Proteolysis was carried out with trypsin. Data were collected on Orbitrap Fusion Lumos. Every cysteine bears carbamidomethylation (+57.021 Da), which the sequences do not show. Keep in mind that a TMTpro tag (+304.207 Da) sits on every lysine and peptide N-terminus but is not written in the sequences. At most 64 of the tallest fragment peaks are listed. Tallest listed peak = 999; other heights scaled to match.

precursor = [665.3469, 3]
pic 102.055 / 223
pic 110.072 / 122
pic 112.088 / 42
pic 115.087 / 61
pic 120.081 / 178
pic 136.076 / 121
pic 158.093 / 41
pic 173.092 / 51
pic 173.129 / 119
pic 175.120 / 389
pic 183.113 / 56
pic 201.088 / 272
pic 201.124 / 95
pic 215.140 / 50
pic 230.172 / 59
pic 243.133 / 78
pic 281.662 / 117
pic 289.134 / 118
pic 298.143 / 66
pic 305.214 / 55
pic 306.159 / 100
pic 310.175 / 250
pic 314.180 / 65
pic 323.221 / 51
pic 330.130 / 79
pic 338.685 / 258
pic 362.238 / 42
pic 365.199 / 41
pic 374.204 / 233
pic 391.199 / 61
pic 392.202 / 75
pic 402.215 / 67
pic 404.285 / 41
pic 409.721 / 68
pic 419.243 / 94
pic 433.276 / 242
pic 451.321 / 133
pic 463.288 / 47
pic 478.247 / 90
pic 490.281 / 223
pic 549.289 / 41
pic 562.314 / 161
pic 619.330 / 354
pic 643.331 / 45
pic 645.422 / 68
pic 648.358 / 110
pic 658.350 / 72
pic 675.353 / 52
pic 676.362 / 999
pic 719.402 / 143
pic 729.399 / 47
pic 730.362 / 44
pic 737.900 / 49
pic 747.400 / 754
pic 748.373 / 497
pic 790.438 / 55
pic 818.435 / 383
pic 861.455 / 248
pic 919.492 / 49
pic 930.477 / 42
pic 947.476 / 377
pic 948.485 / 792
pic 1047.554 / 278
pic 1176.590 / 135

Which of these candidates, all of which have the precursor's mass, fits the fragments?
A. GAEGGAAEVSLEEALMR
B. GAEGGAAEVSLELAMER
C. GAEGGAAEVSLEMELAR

Final answer: A, GAEGGAAEVSLEEALMR.

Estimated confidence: 99%
Explained peaks:
- immonium E, 102.055
- immonium R-NH3, 112.088
- y(1)-NH3+, 158.093
- internal-AE-CO, 173.092
- internal-SL-CO, 173.129
- y(1)+, 175.120
- internal-SL-H2O, 183.113
- internal-AE, 201.088
- internal-SL, 201.124
- internal-LE-CO, 215.140
- internal-LE, 243.133
- y(2)-NH3+, 289.134
- tag ion, 305.214
- y(2)+, 306.159
- internal-EEA, 330.130
- b(1)+, 362.238
- y(3)-NH3+, 402.215
- y(3)+, 419.243
- b(2)+, 433.276
- y(4)+, 490.281
- b(3)+, 562.314
- b(4)+, 619.330
- b(5)-H2O+, 658.350
- b(5)+, 676.362
- a(6)+, 719.402
- b(6)-H2O+, 729.399
- y(6)-H2O+, 730.362
- b(6)+, 747.400
- y(6)+, 748.373
- a(7)+, 790.438
- b(7)+, 818.435
- y(7)+, 861.455
- y(8)-H2O+, 930.477
- b(8)+, 947.476
- y(8)+, 948.485
- y(9)+, 1047.554
- y(10)+, 1176.590